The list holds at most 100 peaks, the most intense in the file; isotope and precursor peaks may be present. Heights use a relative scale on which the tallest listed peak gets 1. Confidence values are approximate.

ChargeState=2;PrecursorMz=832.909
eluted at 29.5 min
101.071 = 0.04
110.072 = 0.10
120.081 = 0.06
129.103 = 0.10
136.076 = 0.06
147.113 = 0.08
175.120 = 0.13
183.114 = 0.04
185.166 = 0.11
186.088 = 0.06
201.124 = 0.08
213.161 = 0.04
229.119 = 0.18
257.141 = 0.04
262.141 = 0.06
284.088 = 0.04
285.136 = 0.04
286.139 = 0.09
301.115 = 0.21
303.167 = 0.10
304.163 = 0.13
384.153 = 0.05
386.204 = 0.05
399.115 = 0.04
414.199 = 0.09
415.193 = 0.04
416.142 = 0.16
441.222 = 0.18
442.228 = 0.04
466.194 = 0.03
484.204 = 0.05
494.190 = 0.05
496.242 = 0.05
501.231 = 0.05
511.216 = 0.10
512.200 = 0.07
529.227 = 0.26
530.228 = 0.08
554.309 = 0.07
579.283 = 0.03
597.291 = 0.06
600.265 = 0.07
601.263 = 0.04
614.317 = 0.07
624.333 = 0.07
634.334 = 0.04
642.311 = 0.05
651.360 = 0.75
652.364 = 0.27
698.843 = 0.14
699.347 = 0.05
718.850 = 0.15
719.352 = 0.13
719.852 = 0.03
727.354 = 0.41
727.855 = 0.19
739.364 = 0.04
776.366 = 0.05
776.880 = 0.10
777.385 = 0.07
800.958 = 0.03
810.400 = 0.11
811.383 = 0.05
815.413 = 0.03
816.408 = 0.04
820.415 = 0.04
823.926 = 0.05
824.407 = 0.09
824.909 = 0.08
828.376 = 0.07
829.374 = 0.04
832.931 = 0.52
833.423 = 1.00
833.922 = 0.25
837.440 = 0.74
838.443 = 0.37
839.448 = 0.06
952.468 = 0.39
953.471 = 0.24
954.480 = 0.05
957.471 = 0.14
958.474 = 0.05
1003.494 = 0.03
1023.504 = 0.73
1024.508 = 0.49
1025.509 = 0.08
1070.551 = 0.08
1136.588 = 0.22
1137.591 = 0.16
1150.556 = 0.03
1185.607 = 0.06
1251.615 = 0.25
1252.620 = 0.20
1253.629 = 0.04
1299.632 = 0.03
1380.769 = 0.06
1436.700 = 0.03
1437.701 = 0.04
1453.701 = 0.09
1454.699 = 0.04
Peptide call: LDGQDIADWPLHER (very high, 99%)
Calculated mass: 1663.7954 Da
Matched intensity: 60%
Backbone bonds with an ion: 13 of 13
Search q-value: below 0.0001
Observed mass: 1663.803 Da
Fragment ions: 101.071 is Imm-Q, 110.072 is Imm-H, 175.120 is y1, 186.088 is GQ internal, 201.124 is a2, 229.119 is b2, 286.139 is b3, 301.115 is DGQ internal, 304.163 is y2, 386.204 is a4, 414.199 is b4, 416.142 is DGQD internal, 441.222 is y3, 442.228 is y3+i, 501.231 is a5, 511.216 is b5-18, 512.200 is b5-17, 529.227 is b5, 530.228 is b5+i, 554.309 is y4, 614.317 is a6, 634.334 is y5-17, 642.311 is b6, 651.360 is y5, 652.364 is y5+i, 718.850 is y12(2+), 719.352 is y12(2+)+i, 719.852 is y12(2+)+2i, 776.366 is y13(2+), 820.415 is y6-17, 828.376 is b8, 829.374 is b8+i, 837.440 is y6, 838.443 is y6+i, 839.448 is y6+2i, 952.468 is y7, 953.471 is y7+i, 954.480 is y7+2i, 1023.504 is y8, 1024.508 is y8+i, 1025.509 is y8+2i, 1136.588 is y9, 1137.591 is y9+i, 1251.615 is y10, 1252.620 is y10+i, 1253.629 is y10+2i, 1436.700 is y12, 1437.701 is y12+i
Looks chimeric with: LVGPNDLFADKSFDK, 2+, precursor 833.43. Ions: 147.113 is y1, 213.161 is b2, 262.141 is y2, 496.242 is y4, 624.333 is y5, 739.364 is y6, 810.400 is y7, 957.471 is y8, 1070.551 is y9, 1299.632 is y11, 1453.701 is y13

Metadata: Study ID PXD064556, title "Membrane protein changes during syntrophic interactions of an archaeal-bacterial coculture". The study's record names Nitratidesulfovibrio vulgaris str. Hildenborough and Methanococcus maripaludis S2. Recorded for this sample: material: whole cells; medium: CCMA medium, anaerobic, 37 °C; time: stationary phase. The digestion used trypsin. For these measurements the instrument was Orbitrap Exploris 480 and fragmentation was done by HCD.